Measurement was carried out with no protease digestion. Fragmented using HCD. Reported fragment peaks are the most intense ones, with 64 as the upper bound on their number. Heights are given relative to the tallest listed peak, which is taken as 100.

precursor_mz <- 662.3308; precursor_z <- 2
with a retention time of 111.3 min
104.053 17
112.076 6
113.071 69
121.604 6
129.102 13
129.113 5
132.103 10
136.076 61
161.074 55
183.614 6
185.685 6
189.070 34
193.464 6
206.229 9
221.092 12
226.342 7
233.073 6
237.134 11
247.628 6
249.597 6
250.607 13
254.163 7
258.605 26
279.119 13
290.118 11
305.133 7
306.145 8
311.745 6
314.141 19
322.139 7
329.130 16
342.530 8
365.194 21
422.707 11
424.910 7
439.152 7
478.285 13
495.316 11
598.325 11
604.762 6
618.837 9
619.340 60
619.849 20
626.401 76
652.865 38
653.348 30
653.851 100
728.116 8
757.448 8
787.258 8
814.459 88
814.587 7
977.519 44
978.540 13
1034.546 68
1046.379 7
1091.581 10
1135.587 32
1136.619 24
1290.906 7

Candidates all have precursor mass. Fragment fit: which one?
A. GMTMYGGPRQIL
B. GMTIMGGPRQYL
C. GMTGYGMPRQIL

C.

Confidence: high, 99%
Interpreted peaks:
104.053,immonium M
129.113,immonium R
132.103,y1+
136.076,immonium Y
161.074,a2+
189.070,b2+
221.092,internal GY
254.163,internal PR
290.118,b3+
322.139,internal TGY
329.130,b4-H2O+
626.401,y5+
757.448,y6+
814.459,y7+
977.519,y8+
1034.546,y9+
1135.587,y10+